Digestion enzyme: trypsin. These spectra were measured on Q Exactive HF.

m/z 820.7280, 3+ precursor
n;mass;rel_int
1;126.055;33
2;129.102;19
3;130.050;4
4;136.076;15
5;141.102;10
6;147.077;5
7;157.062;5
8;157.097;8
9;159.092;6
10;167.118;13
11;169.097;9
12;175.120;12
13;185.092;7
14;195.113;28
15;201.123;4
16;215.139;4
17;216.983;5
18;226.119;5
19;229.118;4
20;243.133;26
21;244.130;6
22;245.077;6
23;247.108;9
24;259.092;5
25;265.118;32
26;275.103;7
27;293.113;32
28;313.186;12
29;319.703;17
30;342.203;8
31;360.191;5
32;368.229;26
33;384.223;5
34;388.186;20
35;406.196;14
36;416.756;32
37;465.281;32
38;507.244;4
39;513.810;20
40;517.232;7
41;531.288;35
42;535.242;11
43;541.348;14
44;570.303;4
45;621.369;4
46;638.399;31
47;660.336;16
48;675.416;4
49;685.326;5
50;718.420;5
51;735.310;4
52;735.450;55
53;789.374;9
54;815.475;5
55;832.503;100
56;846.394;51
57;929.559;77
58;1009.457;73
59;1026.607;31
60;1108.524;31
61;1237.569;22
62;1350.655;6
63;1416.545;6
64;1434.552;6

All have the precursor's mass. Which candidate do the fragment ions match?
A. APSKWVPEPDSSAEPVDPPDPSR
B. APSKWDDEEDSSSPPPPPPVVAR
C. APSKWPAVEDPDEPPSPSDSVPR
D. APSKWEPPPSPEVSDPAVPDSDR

B = APSKWDDEEDSSSPPPPPPVVAR. The counts of b and y ions that match are 5 for A, 17 for B, 5 for C and 4 for D.

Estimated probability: 0.99
Peak identities:
* 141.102 = a2
* 157.097 = internal PS-CO
* 159.092 = immonium W
* 167.118 = internal PP-CO
* 169.097 = b2
* 175.120 = y1
* 185.092 = internal PS
* 195.113 = internal PP
* 245.077 = internal DE
* 259.092 = internal EE
* 313.186 = internal PSK
* 319.703 = y6^2
* 368.229 = y7^2
* 384.223 = b4
* 416.756 = y8^2
* 465.281 = y9^2
* 513.810 = y10^2
* 541.348 = y5
* 570.303 = b5
* 621.369 = y6-NH3
* 638.399 = y6
* 685.326 = b6
* 718.420 = y7-NH3
* 735.450 = y7
* 815.475 = y8-NH3
* 832.503 = y8
* 929.559 = y9
* 1026.607 = y10
* 1416.545 = b13-H2O
* 1434.552 = b13